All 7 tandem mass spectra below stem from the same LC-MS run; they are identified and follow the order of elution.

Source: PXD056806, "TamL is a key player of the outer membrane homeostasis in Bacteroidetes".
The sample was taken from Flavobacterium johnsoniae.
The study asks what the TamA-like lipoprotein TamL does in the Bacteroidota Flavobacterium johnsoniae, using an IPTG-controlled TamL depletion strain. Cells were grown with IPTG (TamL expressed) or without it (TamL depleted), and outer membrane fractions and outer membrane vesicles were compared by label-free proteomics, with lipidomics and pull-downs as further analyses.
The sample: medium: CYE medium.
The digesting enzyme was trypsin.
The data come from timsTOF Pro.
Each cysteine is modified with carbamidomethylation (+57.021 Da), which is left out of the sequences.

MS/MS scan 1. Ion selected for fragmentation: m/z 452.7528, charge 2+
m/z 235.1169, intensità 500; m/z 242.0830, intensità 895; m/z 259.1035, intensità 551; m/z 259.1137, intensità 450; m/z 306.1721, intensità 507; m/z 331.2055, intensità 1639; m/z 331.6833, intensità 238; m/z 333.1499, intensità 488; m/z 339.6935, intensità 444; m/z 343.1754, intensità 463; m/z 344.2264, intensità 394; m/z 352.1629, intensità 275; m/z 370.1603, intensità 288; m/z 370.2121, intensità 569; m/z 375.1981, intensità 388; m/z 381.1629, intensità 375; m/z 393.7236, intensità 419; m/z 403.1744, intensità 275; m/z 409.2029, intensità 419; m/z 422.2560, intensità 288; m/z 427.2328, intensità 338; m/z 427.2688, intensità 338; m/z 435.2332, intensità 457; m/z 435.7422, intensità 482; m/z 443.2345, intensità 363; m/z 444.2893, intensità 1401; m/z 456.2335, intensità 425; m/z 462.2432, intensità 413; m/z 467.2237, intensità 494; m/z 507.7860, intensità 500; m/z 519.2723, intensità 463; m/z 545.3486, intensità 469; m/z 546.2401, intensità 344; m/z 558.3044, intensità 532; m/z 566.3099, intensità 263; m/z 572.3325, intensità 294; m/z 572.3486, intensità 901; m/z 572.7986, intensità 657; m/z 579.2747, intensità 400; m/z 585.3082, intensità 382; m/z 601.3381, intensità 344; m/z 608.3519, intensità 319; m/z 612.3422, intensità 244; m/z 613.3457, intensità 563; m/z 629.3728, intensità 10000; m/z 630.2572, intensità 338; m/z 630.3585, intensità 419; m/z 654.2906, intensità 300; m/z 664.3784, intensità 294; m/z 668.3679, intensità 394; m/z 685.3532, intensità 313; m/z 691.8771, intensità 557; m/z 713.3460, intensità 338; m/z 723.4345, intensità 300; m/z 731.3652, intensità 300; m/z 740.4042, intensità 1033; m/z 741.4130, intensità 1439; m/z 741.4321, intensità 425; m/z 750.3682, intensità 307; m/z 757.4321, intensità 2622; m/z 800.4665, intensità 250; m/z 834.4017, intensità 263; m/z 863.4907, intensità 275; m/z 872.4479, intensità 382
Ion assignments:
  331.2055 y(3) +GVR
  444.2893 y(4) +L
  572.3486 y(5) +Q
  629.3728 y(6) +G
  757.4321 y(7) +Q
  333.1499 b(3) +FQG
  427.2688 y(4)-NH3
  612.3422 y(6)-NH3
  740.4042 y(7)-NH3
  259.1035 b(2)-NH3
  713.3460 b(7)-NH3
Proposed peptide: FQGQLGVR
Probability correct: 0.99
Modified residues: none
Share of listed intensity explained: 47%
Stretches of unproven order: G6-R8

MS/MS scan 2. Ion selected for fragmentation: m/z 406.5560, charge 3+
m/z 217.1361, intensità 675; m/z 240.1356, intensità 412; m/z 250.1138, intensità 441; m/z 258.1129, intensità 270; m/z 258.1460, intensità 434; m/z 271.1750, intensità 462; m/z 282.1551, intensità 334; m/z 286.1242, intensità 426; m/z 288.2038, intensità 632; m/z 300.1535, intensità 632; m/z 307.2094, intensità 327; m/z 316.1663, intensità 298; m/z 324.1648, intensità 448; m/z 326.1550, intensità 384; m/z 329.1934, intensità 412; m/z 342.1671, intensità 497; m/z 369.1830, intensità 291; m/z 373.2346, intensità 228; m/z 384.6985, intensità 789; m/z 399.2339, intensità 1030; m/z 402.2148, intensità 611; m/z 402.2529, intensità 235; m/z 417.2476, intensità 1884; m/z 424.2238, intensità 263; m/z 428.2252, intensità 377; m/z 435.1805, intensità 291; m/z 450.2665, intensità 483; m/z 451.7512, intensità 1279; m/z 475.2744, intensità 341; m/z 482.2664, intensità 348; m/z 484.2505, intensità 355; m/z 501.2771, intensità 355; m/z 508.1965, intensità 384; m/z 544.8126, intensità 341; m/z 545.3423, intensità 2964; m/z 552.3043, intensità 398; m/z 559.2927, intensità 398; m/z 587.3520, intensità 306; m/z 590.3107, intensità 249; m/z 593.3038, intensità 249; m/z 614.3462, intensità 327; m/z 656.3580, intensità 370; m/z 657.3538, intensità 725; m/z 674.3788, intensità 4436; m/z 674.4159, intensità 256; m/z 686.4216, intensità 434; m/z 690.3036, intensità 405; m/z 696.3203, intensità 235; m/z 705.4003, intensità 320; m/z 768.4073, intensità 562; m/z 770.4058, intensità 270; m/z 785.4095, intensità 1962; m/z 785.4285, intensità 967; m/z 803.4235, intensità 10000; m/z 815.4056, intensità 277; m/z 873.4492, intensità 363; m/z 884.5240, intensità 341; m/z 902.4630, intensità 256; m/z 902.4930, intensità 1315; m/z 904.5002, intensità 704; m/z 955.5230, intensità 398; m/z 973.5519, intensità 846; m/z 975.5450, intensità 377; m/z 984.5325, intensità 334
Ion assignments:
  288.2038 y(2) +IR
  417.2476 y(3) +E
  545.3423 y(4) +K
  674.3788 y(5) +E
  803.4235 y(6) +E
  402.2148 y(6)^2+
  902.4930 y(7) +V
  451.7512 y(7)^2+
  316.1663 b(3) +MIA
  271.1750 y(2)-NH3
  399.2339 y(3)-H2O
  657.3538 y(5)-NH3
  785.4095 y(6)-H2O
  955.5230 y(8)-H2O
  217.1361 a(2)
  240.1356 internal EK-H2O
  258.1460 internal EK
  300.1535 internal AVE
Proposed peptide: MIAVEEKEIR
Probability correct: 0.99
Modified residues: none
Share of listed intensity explained: 63%
Stretches of unproven order: M1-A3, I9-R10

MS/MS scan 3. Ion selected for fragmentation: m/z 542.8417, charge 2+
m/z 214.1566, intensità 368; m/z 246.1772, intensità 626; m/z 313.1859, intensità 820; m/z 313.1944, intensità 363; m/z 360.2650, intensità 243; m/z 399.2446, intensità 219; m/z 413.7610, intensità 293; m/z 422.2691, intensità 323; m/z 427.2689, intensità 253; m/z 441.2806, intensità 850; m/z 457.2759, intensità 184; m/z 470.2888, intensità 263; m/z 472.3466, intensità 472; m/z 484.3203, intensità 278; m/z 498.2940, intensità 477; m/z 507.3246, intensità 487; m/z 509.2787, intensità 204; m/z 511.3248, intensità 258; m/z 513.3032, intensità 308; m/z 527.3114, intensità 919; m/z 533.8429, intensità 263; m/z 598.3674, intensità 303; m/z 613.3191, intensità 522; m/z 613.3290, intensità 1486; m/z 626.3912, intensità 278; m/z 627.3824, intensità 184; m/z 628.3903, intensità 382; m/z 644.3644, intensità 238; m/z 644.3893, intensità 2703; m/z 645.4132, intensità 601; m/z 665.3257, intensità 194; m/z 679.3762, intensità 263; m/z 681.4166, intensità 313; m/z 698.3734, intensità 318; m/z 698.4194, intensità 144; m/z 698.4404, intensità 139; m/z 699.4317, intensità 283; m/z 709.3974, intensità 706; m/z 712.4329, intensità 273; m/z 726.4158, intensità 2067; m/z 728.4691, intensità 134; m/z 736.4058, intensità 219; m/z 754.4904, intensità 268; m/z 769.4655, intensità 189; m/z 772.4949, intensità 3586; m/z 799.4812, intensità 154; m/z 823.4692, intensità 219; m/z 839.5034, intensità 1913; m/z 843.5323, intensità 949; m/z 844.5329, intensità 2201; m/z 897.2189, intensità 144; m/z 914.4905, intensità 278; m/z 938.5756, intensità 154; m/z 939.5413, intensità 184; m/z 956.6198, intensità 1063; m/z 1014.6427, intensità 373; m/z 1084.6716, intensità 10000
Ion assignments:
  246.1772 y(2) +VK
  472.3466 y(4) +II
  644.3893 y(6) +GD
  772.4949 y(7) +K
  843.5323 y(8) +A
  422.2691 y(8)^2+
  956.6198 y(9) +L
  507.3246 y(10)^2+ +G
  313.1859 b(4)
  441.2806 b(5) +K
  498.2940 b(6) +G
  613.3290 b(7) +D
  726.4158 b(8) +I
  839.5034 b(9) +I
  938.5756 b(10) +V
  626.3912 y(6)-H2O
  627.3824 y(6)-NH3
  754.4904 y(7)-H2O
  413.7610 y(8)-NH3^2+
  470.2888 y(9)-NH3^2+
  709.3974 b(8)-NH3
  214.1566 a(3)
  698.4194 a(8)
  533.8429 precursor-H2O^2+
  1084.6716 precursor
Proposed peptide: AGLAKGDIIVK
Probability correct: 0.99
Modified residues: none
Share of listed intensity explained: 73%
Stretches of unproven order: none

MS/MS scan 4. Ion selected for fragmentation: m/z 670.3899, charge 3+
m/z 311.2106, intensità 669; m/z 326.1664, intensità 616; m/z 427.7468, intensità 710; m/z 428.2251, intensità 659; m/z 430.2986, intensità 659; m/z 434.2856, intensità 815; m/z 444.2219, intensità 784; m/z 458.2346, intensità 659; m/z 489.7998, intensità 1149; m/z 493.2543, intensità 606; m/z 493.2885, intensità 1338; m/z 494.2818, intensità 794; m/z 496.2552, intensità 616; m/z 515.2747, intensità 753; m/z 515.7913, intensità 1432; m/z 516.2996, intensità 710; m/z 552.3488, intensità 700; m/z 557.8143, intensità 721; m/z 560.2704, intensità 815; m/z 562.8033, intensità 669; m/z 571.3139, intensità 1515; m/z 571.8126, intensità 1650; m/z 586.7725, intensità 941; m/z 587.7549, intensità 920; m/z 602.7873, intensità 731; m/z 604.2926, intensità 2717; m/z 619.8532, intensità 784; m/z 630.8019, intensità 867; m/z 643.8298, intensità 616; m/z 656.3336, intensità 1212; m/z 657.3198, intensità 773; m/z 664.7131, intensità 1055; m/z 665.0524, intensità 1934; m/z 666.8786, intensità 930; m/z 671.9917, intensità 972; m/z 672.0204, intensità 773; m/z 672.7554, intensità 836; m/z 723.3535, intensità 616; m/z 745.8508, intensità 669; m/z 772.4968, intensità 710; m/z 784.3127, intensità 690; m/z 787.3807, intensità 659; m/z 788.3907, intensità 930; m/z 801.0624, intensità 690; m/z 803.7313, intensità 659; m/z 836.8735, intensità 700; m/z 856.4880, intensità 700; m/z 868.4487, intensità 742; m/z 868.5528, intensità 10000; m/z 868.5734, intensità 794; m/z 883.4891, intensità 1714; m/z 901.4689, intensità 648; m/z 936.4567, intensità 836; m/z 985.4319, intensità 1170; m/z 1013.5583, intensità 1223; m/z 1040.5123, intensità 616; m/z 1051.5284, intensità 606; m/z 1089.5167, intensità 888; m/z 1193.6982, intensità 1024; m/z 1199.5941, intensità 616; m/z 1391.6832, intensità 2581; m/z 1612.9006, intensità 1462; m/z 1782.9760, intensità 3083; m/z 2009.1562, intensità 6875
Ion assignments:
  430.2986 y(4)
  868.5528 y(8)
  1612.9006 y(14)
  856.4880 y(15)^2+ +V
  1782.9760 y(16) +A
  1013.5583 b(9)
  571.3139 b(10)^2+ +Q
  489.7998 y(9)-H2O^2+
  883.4891 y(16)-NH3^2+
  562.8033 b(10)-NH3^2+
  664.7131 precursor-NH3^3+
  2009.1562 precursor
  571.8126 b(10)^2+ isotope
  665.0524 precursor-NH3^3+ isotope
Proposed peptide: LLAVHHENVQPDILILGK
Probability correct: 0.90
Modified residues: none
Share of listed intensity explained: 44%
Stretches of unproven order: H5-V9, P11-L14, I15-K18

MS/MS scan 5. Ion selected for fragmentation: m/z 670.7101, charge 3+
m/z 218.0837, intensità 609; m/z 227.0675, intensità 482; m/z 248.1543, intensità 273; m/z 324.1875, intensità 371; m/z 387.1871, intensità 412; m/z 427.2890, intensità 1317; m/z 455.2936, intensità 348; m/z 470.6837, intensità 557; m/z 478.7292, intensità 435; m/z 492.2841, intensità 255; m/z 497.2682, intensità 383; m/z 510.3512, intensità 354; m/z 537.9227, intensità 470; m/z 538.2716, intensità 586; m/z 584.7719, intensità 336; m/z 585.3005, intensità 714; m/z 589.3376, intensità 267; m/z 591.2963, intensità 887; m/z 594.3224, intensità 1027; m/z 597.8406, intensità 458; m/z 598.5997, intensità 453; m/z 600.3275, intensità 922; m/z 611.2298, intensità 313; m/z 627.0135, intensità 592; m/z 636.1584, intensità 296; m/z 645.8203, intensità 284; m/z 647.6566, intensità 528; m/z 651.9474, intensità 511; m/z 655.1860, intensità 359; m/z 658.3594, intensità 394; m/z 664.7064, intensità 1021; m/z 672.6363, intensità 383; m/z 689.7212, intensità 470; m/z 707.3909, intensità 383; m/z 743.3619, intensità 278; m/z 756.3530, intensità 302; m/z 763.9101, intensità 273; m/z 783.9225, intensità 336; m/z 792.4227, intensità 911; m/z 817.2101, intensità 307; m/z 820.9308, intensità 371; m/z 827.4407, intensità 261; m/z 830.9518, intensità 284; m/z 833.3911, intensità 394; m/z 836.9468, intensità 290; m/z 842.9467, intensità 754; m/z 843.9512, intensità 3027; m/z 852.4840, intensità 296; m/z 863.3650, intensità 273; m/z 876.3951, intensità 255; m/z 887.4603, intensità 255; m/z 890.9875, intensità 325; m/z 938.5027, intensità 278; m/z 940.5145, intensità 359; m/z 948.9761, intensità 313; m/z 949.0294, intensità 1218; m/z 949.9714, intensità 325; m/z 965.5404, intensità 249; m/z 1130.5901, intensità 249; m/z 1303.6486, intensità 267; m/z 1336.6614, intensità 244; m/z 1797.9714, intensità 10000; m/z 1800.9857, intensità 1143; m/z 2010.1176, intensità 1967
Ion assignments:
  591.2963 y(5)
  658.3594 y(11)^2+
  763.9101 y(13)^2+ +NP
  792.4227 y(14)^2+ +G
  842.9467 y(15)^2+ +T
  1797.9714 y(16) +L
  949.0294 y(17)^2+ +V
  427.2890 b(4)
  940.5145 y(17)-NH3^2+
  664.7064 precursor-H2O^3+
  2010.1176 precursor
Proposed peptide: IVLTGNPVRQDLIDIDTK
Probability correct: 0.90
Modified residues: none
Share of listed intensity explained: 44%
Stretches of unproven order: N6-P7, V8-I13, D14-K18

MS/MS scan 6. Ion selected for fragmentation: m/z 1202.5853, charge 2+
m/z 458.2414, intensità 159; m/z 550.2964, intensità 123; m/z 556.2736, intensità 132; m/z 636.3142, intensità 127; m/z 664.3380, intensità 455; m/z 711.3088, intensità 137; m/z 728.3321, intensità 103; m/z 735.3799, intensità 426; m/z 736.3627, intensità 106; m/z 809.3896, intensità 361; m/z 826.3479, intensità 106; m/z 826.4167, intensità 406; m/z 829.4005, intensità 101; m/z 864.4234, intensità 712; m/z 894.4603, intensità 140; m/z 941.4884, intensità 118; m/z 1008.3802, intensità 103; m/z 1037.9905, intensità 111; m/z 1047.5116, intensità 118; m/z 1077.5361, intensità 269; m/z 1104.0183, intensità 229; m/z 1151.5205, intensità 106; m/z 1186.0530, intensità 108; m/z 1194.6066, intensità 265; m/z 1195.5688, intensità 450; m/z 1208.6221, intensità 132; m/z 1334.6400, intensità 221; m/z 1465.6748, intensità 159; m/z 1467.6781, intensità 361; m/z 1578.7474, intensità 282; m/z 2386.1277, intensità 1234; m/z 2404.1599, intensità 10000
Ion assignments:
  550.2964 y(4)
  664.3380 y(5) +N
  735.3799 y(6) +A
  864.4234 y(7) +E
  1077.5361 y(9) +NV
  1334.6400 y(11) +EQ
  1465.6748 y(12) +M
  1578.7474 y(13) +L
  556.2736 b(5)
  826.4167 b(8) +GNV
  809.3896 b(8)-NH3
  2404.1599 precursor
Proposed peptide: VVDQNGNVLMEQNVEANDIFR
Probability correct: 0.90
Modified residues: none
Share of listed intensity explained: 76%
Stretches of unproven order: V1-N5, G6-V8, E11-Q12, N13-V14, D18-R21

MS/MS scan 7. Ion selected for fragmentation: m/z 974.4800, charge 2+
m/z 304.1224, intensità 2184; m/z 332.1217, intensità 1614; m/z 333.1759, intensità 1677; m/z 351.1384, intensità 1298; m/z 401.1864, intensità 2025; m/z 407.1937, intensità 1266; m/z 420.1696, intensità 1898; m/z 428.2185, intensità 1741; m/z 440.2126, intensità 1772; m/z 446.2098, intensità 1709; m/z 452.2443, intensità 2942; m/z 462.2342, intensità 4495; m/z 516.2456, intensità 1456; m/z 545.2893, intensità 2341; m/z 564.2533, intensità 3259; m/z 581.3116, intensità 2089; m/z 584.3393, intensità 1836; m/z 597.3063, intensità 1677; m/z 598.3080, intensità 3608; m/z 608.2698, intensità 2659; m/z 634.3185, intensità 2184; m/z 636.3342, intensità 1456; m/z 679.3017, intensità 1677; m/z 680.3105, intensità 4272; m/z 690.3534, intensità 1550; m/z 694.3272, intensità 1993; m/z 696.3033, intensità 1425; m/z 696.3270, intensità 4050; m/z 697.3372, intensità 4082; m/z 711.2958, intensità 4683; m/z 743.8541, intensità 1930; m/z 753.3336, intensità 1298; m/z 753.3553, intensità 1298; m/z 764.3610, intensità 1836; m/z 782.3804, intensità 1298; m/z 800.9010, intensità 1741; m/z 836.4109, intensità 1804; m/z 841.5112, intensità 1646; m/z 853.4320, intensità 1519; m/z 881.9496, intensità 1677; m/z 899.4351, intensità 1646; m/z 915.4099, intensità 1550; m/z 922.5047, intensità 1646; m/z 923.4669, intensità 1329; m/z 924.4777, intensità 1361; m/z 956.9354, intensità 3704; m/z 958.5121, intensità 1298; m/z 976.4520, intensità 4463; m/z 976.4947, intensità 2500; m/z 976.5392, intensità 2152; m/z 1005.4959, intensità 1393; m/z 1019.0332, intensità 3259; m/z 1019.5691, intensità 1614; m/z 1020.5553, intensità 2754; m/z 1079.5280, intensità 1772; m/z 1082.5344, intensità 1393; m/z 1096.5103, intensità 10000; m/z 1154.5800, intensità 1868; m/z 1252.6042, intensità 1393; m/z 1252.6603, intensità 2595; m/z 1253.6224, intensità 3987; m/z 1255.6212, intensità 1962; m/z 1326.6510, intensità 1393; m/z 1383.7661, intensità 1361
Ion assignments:
  333.1759 y(3) +GEK
  1096.5103 y(10)
  1252.6042 y(12) +GV
  743.8541 y(14)^2+ +YA
  462.2342 b(4)
  696.3270 b(6) +YA
  753.3553 b(7) +G
  923.4669 b(9) +VA
  332.1217 b(3)-NH3
  608.2698 b(5)-NH3
  679.3017 b(6)-NH3
  924.4777 b(9) isotope
Proposed peptide: ANYLYAGVADLYAETGEK
Probability correct: 0.90
Modified residues: none
Share of listed intensity explained: 23%
Stretches of unproven order: A1-L4, Y5-A6, D10-T15, G16-K18